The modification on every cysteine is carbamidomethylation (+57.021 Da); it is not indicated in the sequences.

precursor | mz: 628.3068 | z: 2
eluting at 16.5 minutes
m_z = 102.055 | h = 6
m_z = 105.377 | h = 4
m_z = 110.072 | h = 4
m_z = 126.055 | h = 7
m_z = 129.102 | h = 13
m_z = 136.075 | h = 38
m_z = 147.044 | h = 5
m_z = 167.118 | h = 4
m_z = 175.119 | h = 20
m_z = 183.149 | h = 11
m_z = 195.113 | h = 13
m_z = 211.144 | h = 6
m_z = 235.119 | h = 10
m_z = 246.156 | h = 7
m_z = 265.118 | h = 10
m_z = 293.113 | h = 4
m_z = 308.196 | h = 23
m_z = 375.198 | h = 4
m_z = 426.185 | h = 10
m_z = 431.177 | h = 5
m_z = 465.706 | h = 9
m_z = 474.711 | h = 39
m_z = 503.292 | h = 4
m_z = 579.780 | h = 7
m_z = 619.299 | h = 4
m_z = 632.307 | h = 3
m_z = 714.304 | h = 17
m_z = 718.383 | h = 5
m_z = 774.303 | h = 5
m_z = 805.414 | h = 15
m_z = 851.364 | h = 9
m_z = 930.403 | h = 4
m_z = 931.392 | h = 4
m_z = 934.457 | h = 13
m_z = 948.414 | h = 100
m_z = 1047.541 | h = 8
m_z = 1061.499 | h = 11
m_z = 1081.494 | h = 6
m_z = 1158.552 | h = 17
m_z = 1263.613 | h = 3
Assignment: PPIPHSYSSDR
Match confidence: 99%
Precursor mass error: -0.2 ppm | Intensity explained: 75% | Taxon: Homo sapiens | Residues the ladder does not order: S6-D10
Peaks accounted for: imm(H) = 110.072; imm(Y) = 136.075; a2 = 167.118; y1 = 175.119; int(PI-CO) = 183.149; b2 = 195.113; int(PI) = 211.144; int(PH) = 235.119; b3 = 308.196; y7++ = 426.185; y8-H2O++ = 465.706; y8++ = 474.711; y10++ = 579.780; precursor-H2O++ = 619.299; y6 = 714.304; y7 = 851.364; y8-H2O = 930.403; y8-NH3 = 931.392; y8 = 948.414; y9 = 1061.499; b10 = 1081.494; y10 = 1158.552

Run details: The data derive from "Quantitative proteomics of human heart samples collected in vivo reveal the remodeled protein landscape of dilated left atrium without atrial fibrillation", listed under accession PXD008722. The sample derives from Homo sapiens. Sample conditions: material: right atrium biopsy; clinical group: mitral valve regurgitation; fraction: 4. The peptides come from proteins digested with trypsin. These are HCD spectra acquired on Q Exactive.